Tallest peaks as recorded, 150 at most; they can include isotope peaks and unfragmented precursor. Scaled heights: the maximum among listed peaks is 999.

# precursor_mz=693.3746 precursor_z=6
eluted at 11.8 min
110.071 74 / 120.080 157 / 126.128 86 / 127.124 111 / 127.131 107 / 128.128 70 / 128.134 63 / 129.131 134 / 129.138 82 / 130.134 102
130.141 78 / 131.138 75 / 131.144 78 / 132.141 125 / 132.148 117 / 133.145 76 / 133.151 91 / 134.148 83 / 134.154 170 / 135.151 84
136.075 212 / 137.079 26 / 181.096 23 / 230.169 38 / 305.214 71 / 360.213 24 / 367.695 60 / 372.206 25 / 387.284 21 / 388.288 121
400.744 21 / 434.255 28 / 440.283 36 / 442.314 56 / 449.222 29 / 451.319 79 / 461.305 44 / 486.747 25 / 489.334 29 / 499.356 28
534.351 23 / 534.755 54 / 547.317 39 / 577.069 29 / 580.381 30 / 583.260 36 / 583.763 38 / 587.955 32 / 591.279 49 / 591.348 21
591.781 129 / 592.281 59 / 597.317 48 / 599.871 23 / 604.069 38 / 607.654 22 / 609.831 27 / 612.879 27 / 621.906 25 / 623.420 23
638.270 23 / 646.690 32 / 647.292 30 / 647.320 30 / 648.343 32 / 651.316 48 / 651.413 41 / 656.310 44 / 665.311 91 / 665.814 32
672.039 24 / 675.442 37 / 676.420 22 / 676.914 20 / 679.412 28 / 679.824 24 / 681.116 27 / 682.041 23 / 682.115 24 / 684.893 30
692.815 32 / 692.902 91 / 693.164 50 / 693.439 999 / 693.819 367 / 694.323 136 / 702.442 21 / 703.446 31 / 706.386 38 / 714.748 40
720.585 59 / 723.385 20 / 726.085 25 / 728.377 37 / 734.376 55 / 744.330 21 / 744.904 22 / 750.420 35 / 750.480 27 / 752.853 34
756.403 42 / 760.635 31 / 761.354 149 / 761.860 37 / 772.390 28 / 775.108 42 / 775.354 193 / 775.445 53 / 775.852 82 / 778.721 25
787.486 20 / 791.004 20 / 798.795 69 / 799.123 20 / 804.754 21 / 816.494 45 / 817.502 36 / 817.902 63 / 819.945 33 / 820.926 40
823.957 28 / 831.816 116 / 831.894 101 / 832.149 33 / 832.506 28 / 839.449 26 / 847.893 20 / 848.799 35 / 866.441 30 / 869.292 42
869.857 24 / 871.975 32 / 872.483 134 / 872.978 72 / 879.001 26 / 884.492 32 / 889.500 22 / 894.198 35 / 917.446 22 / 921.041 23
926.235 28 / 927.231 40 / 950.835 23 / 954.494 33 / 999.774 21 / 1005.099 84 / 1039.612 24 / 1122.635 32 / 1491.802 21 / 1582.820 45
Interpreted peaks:
y(1) +K[+304.2071]: 451.319
y(2)(2+) +K[+304.2071]: 442.314
y(4)(2+) +EW: 599.871
y(7)(2+) +DGE: 750.420
y(8)(2+) +F: 823.957
y(9)(2+) +P: 872.483
y(10)(3+) +K[+304.2071]: 726.085
y(11)(3+) +F: 775.108
y(12)(3+) +A: 798.795
y(13)(3+) +V: 831.816
b(1) +[+304.2071]-E: 434.255
b(2) +Y: 597.317
b(3) +H: 734.376
b(3)(2+): 367.695
b(4)(2+) +Y: 449.222
b(6)(2+) +GN: 534.755
b(7)(2+) +N: 591.781
b(8)(2+) +F: 665.311
b(10)(2+) +GY: 775.354
b(11)(2+) +I: 831.894
b(15)(3+): 804.754
b(7)-NH3(2+): 583.260
b(8)-H2O(2+): 656.310
a(3): 706.386
internal AFK[+304.2071]: 651.413
internal VAFK[+304.2071]: 750.480
imm(H): 110.071
imm(F): 120.080
imm(Y): 136.075
whole tag: 305.214
reporter: 126.128
reporter: 127.124
reporter: 127.131
reporter: 128.128
reporter: 128.134
reporter: 129.131
reporter: 129.138
reporter: 130.134
reporter: 130.141
reporter: 131.138
reporter: 131.144
reporter: 132.141
reporter: 132.148
reporter: 133.145
reporter: 133.151
reporter: 134.148
reporter: 134.154
reporter: 135.151
imm(Y) M+1: 137.079
b(7)-NH3(2+) M+1: 583.763
b(7)(2+) M+1: 592.281
b(8)(2+) M+1: 665.814
y(11)(3+) M+1: 775.445
b(10)(2+) M+1: 775.852
y(12)(3+) M+1: 799.123
y(13)(3+) M+1: 832.149
y(9)(2+) M+1: 872.978
Assignment: [+304.2071]-EYHYGNNFGYIVAFK[+304.2071]PFDGEEWK[+304.2071]K[+304.2071]
ID confidence: 0.99
Modified residues: a TMTpro tag on the N-terminus, a TMTpro tag on K15, a TMTpro tag on K23 and a TMTpro tag on K24 | Molecular formula: C173[13C]28H288N36[15N]8O50 | Theoretical neutral mass: 4154.2048 Da | From protein: Contactin-1 (CNTN1, Q12860) | Precursor neutral mass: 4154.204 Da

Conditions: Material from Homo sapiens was analysed. Conditions of this sample: run type: fraction series; material: spinal cord tissue; extract: high-pH reversed-phase peptide fraction; fraction: 23. Proteolysis was carried out with trypsin. Instrument: Orbitrap Astral, HCD.